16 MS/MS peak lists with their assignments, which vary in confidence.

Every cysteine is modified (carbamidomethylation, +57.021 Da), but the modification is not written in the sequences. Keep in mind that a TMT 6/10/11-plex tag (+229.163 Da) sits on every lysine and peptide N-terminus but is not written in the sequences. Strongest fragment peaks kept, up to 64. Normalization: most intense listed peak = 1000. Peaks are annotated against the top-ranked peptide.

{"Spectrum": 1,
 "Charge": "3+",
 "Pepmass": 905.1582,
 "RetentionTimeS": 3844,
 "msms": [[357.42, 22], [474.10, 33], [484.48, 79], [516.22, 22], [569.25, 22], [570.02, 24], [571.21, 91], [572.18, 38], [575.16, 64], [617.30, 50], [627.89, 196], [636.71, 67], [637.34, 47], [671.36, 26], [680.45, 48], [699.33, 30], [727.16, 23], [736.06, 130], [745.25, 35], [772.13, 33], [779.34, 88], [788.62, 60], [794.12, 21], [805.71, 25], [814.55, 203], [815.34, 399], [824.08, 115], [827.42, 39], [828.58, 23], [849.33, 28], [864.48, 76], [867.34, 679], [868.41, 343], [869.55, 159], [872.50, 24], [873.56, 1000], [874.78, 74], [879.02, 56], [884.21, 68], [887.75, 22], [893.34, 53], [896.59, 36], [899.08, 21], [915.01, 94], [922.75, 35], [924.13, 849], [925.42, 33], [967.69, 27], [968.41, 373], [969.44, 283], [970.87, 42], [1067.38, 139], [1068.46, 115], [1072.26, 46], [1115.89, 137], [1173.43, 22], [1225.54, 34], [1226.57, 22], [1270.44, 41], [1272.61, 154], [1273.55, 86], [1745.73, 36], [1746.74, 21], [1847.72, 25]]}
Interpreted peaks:
y5	571.21
y6 +Q	699.33
y8 +PA	867.34
y9 +T	968.41
y10 +V	1067.38
y12 +SA	1225.54
b3 +TAN	516.22
b4 +T	617.30
b6 +PL	827.42
b10	1173.43
b11 +V	1272.61
b12++ +S	680.45
b15++ +ESA	824.08
b16 +V	1745.73
b16++	873.56
b17++ +T	924.13
b21++	1115.89
y8-H2O	849.33
b11-H2O++	627.89
b12-H2O++	671.36
b13-H2O++	736.06
b14-H2O++	779.34
b15-H2O++	815.34
b16-H2O++	864.48
b17-H2O++	915.01
y5 13C	572.18
b6 13C	828.58
y8 13C	868.41
y9 13C	969.44
y10 13C	1068.46
y12 13C	1226.57
b11 13C	1273.55
b16 13C	1746.74
First choice: TANTPLSGTTVSESAVTPAQSPVLR - very strong
Calculated mass: 2712.4497 Da | Intensity explained: 79% | Neutral mass: 2712.453 Da | Specificity: one end was not made by the enzyme

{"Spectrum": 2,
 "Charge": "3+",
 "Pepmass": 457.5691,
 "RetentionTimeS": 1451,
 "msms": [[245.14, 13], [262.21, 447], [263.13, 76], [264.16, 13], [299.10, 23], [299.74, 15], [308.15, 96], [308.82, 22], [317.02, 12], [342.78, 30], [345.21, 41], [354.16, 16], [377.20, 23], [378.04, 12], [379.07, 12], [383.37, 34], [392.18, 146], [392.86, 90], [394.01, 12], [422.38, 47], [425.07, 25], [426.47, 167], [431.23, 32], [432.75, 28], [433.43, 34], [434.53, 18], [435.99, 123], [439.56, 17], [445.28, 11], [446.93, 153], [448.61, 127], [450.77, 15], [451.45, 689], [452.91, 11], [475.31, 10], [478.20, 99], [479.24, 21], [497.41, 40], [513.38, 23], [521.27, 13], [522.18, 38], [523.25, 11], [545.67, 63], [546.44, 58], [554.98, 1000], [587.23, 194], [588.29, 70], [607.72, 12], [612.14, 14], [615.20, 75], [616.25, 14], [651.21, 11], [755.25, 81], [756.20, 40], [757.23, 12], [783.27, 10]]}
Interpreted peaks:
y2 +SR	262.21
y3 +D	377.20
y4 +T	478.20
y5 +H	615.20
y5++	308.15
y7++ +PA	392.18
y9++ +LE	513.38
b1 +D	345.21
b3 +LE	587.23
b5 +PA	755.25
b6++ +H	446.93
b7++ +T	497.41
b8++ +D	554.98
prec-H2O+++	451.45
y4 13C	479.24
b3 13C	588.29
y5 13C	616.25
b5 13C	756.20
First choice: DLEPAHTDSR via the M+1 peak - very strong
Calculated mass: 1368.6836 Da | Intensity explained: 72% | Neutral mass: 1369.685 Da (M+1 peak)

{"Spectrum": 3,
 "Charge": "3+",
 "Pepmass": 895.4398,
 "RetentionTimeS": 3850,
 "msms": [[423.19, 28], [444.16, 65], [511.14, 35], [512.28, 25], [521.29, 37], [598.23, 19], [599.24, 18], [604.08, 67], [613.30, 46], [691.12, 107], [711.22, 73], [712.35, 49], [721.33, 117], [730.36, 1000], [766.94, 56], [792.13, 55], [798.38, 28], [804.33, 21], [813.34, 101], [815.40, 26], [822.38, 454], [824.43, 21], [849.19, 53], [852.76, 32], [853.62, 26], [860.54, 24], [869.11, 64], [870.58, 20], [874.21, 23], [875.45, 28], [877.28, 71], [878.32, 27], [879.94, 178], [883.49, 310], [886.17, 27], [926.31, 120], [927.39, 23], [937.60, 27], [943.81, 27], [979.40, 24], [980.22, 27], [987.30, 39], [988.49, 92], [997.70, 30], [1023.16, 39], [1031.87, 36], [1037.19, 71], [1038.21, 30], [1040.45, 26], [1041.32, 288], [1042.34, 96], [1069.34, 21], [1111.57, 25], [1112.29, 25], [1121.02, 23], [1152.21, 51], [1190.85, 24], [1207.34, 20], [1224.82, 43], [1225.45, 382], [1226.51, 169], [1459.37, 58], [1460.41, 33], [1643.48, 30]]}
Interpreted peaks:
y5	604.08
y6 +S	691.12
y7 +T	792.13
y9 +ST	980.22
y10 +G	1037.19
y11 +N[+0.9840]	1152.21
y14 +PPL	1459.37
y14++	730.36
y16 +PS	1643.48
y16++	822.38
y17++ +D	879.94
y18++ +Q	943.81
y19++ +S	987.30
b3 +API	511.14
b4 +S	598.23
b5 +L	711.22
b6 +S	798.38
b7 +Q	926.31
b8 +D	1041.32
b10 +PS	1225.45
b15++	852.76
b20++	1121.02
y14-H2O++	721.33
y16-H2O++	813.34
b10-H2O	1207.34
b18-H2O++	988.49
b19-H2O++	1031.87
b7 13C	927.39
y10 13C	1038.21
b8 13C	1042.34
b10 13C	1226.51
y14 13C	1460.41
First choice: APISLSQDPSPPLN[+0.9840]GSTTSCGPDR - very strong
Calculated mass: 2683.2962 Da | Intensity explained: 74% | Neutral mass: 2683.298 Da

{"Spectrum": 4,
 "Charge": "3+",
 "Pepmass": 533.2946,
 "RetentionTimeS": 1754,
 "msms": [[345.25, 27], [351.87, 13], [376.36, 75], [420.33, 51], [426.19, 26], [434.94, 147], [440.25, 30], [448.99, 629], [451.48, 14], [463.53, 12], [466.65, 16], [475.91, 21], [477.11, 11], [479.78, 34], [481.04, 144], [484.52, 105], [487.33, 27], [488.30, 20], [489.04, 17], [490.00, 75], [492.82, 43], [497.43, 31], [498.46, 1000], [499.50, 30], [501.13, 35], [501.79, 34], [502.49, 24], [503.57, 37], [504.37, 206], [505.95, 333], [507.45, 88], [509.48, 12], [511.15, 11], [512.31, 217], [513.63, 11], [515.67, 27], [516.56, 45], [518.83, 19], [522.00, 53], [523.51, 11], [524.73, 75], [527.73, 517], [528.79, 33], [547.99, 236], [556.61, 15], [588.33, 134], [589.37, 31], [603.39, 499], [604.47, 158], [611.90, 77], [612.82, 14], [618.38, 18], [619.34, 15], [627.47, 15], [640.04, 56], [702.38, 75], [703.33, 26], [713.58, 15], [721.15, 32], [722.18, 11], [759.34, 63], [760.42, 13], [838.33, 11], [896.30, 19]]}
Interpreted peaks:
y1 +K	376.36
y2 +Q	504.37
y3 +V	603.39
y5++ +HV	420.33
y7++ +GN	505.95
b1 +D	345.25
b3 +QN[+0.9840]	588.33
b5 +GN	759.34
b6++ +H	448.99
b7++ +V	498.46
b8++ +V	547.99
b9++ +Q	611.90
y2-NH3	487.33
b3 13C	589.37
y3 13C	604.47
b5 13C	760.42
First choice: DQN[+0.9840]GNHVVQK - very strong
Calculated mass: 1596.8626 Da | Intensity explained: 60% | Neutral mass: 1596.862 Da

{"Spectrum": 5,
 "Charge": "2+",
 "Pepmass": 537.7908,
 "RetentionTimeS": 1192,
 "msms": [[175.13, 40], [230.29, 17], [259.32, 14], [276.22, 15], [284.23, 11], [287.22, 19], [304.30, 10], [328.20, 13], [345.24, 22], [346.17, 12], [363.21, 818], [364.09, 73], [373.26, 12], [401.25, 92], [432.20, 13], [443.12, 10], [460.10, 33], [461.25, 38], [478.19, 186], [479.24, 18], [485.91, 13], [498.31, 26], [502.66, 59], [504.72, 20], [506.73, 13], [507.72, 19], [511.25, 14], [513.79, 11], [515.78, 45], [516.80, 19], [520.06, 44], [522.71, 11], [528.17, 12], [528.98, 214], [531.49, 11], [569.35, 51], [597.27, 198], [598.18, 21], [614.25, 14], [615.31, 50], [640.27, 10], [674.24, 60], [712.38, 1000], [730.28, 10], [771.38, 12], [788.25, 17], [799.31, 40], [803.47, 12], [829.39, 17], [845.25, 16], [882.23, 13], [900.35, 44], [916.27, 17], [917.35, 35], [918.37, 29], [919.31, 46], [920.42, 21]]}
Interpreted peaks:
y1 +R	175.13
y3 +ST	363.21
y4 +N[+0.9840]	478.19
y6 +PV	674.24
b2 +GN	401.25
b3 +P	498.31
b4 +V	597.27
b5 +N[+0.9840]	712.38
b6 +S	799.31
b7 +T	900.35
y3-H2O	345.24
y4-H2O	460.10
y4-NH3	461.25
a4	569.35
prec-H2O++	528.98
y3 13C	364.09
y4 13C	479.24
b4 13C	598.18
First choice: GNPVN[+0.9840]STR - very strong
Calculated mass: 1073.5668 Da | Intensity explained: 80% | Neutral mass: 1073.567 Da

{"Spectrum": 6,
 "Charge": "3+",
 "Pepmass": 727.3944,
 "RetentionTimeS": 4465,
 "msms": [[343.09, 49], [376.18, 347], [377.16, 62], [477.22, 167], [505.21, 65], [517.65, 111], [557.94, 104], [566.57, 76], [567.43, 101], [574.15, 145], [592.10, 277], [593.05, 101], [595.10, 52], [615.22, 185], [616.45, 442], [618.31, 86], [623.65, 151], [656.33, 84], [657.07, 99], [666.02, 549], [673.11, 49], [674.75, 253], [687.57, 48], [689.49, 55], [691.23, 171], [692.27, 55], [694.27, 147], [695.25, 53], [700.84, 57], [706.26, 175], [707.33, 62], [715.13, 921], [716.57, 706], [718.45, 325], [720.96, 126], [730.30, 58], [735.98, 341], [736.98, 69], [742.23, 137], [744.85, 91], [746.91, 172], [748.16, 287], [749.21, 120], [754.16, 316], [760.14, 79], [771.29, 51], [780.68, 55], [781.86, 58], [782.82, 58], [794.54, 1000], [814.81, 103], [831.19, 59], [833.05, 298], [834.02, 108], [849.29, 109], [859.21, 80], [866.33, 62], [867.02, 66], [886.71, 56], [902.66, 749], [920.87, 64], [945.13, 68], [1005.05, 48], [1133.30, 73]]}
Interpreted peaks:
y1 +K	376.18
y2 +T	477.22
y3 +D	592.10
y4 +V	691.23
y5 +G	748.16
y6 +T	849.29
b8++	566.57
b9++ +V	616.45
b10++ +V	666.02
b11++ +T	716.57
b12++ +G	744.85
b13++ +V	794.54
b15++ +DT	902.66
y5-H2O	730.30
b12-H2O++	735.98
y3-H2O or y9++	574.15
prec-H2O+++	720.96
y1 13C	377.16
y3 13C	593.05
y4 13C	692.27
y5 13C	749.21
First choice: ENLNDMSVVVTGVDTK via the M+1 peak - very strong
Calculated mass: 2178.1608 Da | Intensity explained: 53% | Neutral mass: 2179.161 Da (M+1 peak)

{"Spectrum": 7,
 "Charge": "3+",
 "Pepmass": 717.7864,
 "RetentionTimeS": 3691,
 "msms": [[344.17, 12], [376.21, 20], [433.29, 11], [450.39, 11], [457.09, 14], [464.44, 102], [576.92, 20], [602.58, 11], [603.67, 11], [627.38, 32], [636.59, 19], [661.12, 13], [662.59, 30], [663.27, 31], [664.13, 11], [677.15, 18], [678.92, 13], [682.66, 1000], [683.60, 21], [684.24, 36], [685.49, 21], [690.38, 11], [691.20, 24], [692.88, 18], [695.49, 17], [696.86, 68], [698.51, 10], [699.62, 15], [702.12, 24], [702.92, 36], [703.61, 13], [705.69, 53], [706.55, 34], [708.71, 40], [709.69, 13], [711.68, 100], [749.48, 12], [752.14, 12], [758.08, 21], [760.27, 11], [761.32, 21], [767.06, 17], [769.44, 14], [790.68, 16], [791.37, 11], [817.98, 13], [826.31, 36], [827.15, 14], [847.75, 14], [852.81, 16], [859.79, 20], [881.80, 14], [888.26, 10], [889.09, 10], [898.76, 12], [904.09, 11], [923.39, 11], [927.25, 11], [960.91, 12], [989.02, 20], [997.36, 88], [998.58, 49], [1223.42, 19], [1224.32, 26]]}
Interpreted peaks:
b4++	464.44
b6++ +PQ	576.92
b7++ +T	627.38
b8++ +A	663.27
b10++ +PV	761.32
First choice: NLLKPQTAPVIQTLR via the M+1 peak - very strong
Calculated mass: 2149.3353 Da | Intensity explained: 8% | Neutral mass: 2150.337 Da (M+1 peak)

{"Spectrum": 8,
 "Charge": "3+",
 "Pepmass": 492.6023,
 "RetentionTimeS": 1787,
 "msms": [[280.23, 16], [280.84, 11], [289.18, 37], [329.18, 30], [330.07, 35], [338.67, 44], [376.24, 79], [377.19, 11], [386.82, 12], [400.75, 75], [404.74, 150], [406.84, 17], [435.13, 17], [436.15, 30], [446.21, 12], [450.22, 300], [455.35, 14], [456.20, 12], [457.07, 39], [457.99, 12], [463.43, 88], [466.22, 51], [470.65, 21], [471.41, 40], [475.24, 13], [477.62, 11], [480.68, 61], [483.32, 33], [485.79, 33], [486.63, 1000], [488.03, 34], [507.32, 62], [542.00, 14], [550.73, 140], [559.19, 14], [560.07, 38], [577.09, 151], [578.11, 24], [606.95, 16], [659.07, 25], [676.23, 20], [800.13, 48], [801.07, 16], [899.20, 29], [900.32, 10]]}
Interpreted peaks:
y1 +K	376.24
y2 +S	463.43
y3 +N	577.09
y3++	289.18
y4++ +V	338.67
b5	800.13
b5++	400.75
b6 +V	899.20
b6++	450.22
b8++ +NS	550.73
y3-NH3	560.07
prec-H2O+++	486.63
y1 13C	377.19
y3 13C	578.11
b5 13C	801.07
b6 13C	900.32
First choice: ESPPCVNSK - very strong
Calculated mass: 1474.7856 Da | Intensity explained: 71% | Neutral mass: 1474.785 Da | Specificity: one end was not made by the enzyme

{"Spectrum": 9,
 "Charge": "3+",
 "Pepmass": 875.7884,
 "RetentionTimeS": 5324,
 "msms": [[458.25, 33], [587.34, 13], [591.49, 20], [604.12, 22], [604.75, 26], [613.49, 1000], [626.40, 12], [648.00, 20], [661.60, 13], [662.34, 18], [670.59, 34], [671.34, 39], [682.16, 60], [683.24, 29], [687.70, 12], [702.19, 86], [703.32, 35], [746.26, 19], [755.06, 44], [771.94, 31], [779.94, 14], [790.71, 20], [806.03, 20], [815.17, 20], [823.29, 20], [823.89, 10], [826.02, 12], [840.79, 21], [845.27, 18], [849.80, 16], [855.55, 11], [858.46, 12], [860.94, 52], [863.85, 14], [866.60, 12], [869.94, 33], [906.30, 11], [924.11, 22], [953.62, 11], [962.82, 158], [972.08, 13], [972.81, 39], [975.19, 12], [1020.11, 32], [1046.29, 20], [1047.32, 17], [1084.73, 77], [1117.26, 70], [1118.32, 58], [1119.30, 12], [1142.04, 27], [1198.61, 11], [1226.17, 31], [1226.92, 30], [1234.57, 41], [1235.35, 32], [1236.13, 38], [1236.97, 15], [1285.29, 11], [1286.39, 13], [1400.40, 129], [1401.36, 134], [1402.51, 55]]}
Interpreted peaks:
y6	682.16
y12++	613.49
y13++ +N[+0.9840]	670.59
y15++ +PA	755.06
y19++	962.82
y20++ +D	1020.11
y22++ +DE	1142.04
b2 +LD	458.25
b4 +ED	702.19
b8	1117.26
b11 +PAN[+0.9840]	1400.40
b22++	1226.17
y6 13C	683.24
b4 13C	703.32
b8 13C	1118.32
b11 13C	1401.36
First choice: LDEDLCAAPAN[+0.9840]GGSVSRPPVTLR - strong
Calculated mass: 2624.3431 Da | Intensity explained: 66% | Neutral mass: 2624.343 Da

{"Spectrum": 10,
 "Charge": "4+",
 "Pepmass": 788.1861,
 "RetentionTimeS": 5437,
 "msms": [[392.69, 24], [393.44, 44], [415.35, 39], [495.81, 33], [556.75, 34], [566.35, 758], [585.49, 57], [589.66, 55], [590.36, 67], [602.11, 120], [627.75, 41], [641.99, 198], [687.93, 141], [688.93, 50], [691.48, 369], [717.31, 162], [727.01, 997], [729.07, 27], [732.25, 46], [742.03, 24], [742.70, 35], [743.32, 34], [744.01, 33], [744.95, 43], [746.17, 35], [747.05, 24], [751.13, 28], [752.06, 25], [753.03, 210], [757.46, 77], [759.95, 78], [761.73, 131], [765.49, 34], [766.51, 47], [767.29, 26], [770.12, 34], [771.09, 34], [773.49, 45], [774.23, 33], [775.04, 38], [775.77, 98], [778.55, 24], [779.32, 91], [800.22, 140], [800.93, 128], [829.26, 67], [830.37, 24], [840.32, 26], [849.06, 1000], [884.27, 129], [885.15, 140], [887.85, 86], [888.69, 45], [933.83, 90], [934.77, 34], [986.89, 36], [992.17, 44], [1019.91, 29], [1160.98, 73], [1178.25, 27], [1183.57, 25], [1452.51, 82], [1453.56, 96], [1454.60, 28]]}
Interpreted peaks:
y7++	392.69
y13++	687.93
y15++ +PQ	800.22
y16++ +P	849.06
y16+++	566.35
y18++ +VA	933.83
b5	829.26
b7++ +PW	556.75
b9++ +GL	641.99
b10++ +V	691.48
b11 +A	1452.51
b12++ +P	775.77
b14++ +PQ	887.85
y6 or b11++	727.01
y17++ or y25+++	884.27
b5 13C	830.37
First choice: RLNSEPWGLVAPPQPVPPAEGRPGLER via the M+1 peak - very strong
Calculated mass: 3147.7144 Da | Intensity explained: 61% | Neutral mass: 3148.715 Da (M+1 peak)

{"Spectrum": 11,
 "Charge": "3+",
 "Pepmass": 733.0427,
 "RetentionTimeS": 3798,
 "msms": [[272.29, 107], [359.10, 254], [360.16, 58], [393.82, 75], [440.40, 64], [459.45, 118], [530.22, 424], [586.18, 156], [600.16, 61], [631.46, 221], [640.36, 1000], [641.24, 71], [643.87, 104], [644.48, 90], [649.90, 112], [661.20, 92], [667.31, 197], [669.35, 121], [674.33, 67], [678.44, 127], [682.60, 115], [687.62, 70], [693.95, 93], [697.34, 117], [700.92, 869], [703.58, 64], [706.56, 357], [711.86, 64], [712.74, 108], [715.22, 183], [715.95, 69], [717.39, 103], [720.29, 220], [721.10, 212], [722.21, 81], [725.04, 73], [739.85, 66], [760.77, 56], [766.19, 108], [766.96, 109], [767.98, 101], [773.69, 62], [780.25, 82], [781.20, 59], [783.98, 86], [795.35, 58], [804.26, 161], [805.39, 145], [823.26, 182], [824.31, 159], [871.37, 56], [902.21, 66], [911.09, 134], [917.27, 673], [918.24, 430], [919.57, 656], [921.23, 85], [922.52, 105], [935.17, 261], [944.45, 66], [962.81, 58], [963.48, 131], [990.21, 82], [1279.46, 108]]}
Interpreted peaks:
y3 +SPR	359.10
y5 +FY	669.35
y6 +P	766.19
y7 +G	823.26
y12	1279.46
y12++	640.36
b6	804.26
b7 +L	917.27
b10++ +PGQ	600.16
b11++ +S	643.87
b13++ +SG	715.95
b16++ +PFY	919.57
b17++ +S	962.81
y15-H2O++	773.69
b5-H2O	715.22
b12-H2O++	678.44
b13-H2O++	706.56
y3 13C	360.16
b7 13C	918.24
First choice: SVTDTALPGQSSGPFYSPR via the M+1 peak - strong
Calculated mass: 2195.1062 Da | Intensity explained: 45% | Neutral mass: 2196.106 Da (M+1 peak)

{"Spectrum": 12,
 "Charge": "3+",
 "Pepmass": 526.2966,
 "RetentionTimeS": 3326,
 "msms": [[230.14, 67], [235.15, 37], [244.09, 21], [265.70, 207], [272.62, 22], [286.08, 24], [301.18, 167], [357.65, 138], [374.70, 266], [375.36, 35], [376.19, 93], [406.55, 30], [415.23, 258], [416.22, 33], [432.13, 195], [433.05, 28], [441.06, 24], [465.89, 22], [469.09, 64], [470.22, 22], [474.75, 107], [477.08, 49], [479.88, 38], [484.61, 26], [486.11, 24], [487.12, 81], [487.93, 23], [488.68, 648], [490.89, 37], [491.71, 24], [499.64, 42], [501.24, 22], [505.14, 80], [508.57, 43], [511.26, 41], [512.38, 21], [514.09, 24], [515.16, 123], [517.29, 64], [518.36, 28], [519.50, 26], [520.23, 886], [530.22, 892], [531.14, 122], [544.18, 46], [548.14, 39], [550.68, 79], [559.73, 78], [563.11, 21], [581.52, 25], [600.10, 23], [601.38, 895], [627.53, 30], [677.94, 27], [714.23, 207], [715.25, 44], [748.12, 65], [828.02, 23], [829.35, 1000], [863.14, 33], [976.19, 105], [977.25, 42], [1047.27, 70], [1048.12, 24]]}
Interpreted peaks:
y1 +K	376.19
y3 +AT[-18.0106]	530.22
y3++	265.70
y5++ +FA	374.70
y6++ +D	432.13
y8++ +GL	517.29
b3 +ADQ	544.18
b5 +GL	714.23
b5++	357.65
b6 +D	829.35
b6++	415.23
b8 +FA	1047.27
b8-H2O++	515.16
y7++ or b7++	488.68
y4 or b10++	601.38
b7 or y7	976.19
prec-H2O+++	520.23
y3 13C	531.14
b5 13C	715.25
b8 13C	1048.12
First choice: ADQGLDFAAT[-18.0106]K - strong
Calculated mass: 1575.8663 Da | Intensity explained: 78% | Neutral mass: 1575.868 Da

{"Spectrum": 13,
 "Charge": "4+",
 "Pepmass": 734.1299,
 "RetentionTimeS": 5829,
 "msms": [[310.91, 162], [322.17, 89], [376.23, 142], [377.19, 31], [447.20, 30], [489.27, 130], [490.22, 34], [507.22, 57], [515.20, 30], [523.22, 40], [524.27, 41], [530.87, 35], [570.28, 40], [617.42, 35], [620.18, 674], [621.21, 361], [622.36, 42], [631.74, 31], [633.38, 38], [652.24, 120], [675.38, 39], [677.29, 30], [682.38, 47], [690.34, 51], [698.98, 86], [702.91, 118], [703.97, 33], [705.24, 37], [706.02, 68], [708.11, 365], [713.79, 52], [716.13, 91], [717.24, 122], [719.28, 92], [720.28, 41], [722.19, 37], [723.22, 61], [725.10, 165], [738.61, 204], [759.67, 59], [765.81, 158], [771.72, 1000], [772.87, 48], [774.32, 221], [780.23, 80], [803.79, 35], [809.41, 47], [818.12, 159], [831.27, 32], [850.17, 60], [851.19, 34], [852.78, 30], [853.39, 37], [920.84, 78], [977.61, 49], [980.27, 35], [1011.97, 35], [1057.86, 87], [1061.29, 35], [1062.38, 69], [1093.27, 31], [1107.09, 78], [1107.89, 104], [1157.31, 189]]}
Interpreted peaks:
y1 +K	376.23
y2 +F	523.22
y3 +P	620.18
y3++	310.91
y4 +V	719.28
y5 +V	818.12
y17++	1107.89
b2 +NY	507.22
b4 +PL	717.24
b5 +N	831.27
b14++	920.84
b16++ +IC	1057.86
y1 13C	377.19
y3 13C	621.21
y4 13C	720.28
First choice: NYPLNSESDNVTNYICVVPFK via the M+2 peak - strong
Calculated mass: 2930.4890 Da | Intensity explained: 33% | Neutral mass: 2932.490 Da (M+2 peak)

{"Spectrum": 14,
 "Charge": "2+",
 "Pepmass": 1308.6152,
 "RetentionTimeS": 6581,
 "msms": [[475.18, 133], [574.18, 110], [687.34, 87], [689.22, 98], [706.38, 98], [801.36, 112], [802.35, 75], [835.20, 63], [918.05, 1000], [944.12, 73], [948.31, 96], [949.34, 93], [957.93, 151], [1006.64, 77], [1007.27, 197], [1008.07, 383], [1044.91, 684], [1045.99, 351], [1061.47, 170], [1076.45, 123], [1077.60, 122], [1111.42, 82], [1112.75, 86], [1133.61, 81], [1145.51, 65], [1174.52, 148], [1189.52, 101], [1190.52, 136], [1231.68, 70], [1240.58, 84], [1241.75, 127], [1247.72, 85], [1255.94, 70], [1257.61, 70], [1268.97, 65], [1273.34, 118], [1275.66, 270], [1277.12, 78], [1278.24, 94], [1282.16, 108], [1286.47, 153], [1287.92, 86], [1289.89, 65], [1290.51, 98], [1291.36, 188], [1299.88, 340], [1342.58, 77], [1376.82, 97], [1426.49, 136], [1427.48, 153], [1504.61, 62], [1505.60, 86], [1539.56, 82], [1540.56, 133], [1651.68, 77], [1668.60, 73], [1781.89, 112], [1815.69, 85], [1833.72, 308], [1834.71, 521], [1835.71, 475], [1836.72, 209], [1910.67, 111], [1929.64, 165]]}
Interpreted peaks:
y6	706.38
y7 +E	835.20
y9 +FE	1111.42
y10 +E	1240.58
y12 +GE	1426.49
y13 +L	1539.56
y14 +Q[+0.9840]	1668.60
y15 +F	1815.69
y16 +N	1929.64
b3 +NTE	574.18
b4 +I	687.34
b5 +N	801.36
b6 +F	948.31
b8 +Q[+0.9840]L	1190.52
b9 +G	1247.72
b10 +E	1376.82
b11 +E	1505.60
b13 +FE	1781.89
b14 +E	1910.67
y6-NH3	689.22
y14-NH3	1651.68
prec-H2O++	1299.88
b5 13C	802.35
First choice: NTEINFQ[+0.9840]LGEEFEETSIDDR - strong
Calculated mass: 2615.2078 Da | Intensity explained: 25% | Neutral mass: 2615.216 Da

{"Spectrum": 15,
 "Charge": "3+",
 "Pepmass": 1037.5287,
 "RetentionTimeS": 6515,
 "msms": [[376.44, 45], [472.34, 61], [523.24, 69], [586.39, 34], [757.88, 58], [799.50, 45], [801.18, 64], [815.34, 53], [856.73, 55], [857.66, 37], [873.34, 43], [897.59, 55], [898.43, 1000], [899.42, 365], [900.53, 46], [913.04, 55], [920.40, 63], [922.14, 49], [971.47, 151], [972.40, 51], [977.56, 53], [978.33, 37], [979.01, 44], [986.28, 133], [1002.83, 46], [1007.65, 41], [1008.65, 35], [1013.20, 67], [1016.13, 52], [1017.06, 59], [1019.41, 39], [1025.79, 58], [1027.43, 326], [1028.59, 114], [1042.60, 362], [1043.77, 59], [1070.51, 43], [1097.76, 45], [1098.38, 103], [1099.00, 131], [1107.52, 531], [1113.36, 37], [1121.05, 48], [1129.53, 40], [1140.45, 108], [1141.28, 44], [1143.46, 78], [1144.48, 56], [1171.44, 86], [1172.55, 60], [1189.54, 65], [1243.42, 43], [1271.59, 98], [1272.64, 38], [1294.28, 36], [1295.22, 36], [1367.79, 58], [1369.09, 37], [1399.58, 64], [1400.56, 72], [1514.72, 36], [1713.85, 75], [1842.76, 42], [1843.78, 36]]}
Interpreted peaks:
y2 +FK	523.24
y5 +PDY	898.43
y6 +E	1027.43
y7 +L	1140.45
y11++	799.50
y13++ +QN	920.40
y16++ +ATQ	1070.51
b2 +IE	472.34
b4 +GG	586.39
b8	971.47
b10 +AT	1143.46
b11 +Q	1271.59
b12 +Q	1399.58
b15 +NSL	1713.85
b16 +E	1842.76
b16++	922.14
b17++ +Q	986.28
b19++ +LE	1107.52
b16-H2O++	913.04
b18++ or b9	1042.60
b19-H2O++ or b19-NH3++	1098.38
y5 13C	899.42
b8 13C	972.40
y6 13C	1028.59
y7 13C	1141.28
b10 13C	1144.48
b11 13C	1272.64
b16 13C	1843.78
First choice: IEGGN[+0.9840]GNVATQQNSLEQLEPDYFK - moderate; IEGGNGN[+0.9840]VATQQNSLEQLEPDYFK - very weak
Neutral mass: 3109.564 Da

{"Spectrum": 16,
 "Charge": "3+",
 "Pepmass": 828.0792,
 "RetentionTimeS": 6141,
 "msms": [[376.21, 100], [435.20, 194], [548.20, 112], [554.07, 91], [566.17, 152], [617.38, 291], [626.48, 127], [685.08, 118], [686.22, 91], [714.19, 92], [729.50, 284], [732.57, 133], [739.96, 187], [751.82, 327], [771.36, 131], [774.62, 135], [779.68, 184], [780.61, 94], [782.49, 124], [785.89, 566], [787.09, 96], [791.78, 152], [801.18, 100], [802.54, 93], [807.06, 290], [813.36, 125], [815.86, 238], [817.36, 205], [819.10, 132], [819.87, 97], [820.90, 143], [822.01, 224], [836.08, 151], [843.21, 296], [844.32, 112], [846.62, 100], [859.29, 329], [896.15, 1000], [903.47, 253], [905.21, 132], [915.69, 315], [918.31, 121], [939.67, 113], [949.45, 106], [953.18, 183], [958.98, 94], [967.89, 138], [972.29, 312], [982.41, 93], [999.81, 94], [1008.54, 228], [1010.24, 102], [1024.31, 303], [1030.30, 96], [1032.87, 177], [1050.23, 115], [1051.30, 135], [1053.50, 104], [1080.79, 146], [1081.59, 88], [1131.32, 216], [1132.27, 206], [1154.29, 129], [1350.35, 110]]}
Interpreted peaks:
y3 +LFR	435.20
y4 +I	548.20
y5 +H	685.08
y7 +GT	843.21
y9 +CQ	1131.32
y9++	566.17
b6	1050.23
b9 +NSV	1350.35
b15++	1024.31
b16++ +L	1080.79
y7 13C	844.32
First choice: FFTDYFNSVCQGTHILFR via the M+1 peak - very strong
Calculated mass: 2480.2150 Da | Intensity explained: 16% | Neutral mass: 2481.216 Da (M+1 peak)

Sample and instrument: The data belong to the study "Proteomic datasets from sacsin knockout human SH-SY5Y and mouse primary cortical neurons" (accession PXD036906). The sample was prepared from Mus musculus. The sample was digested using trypsin. Ion dissociation was performed by CID. Fragments were measured at unit resolution, so match them within 0.5 m/z.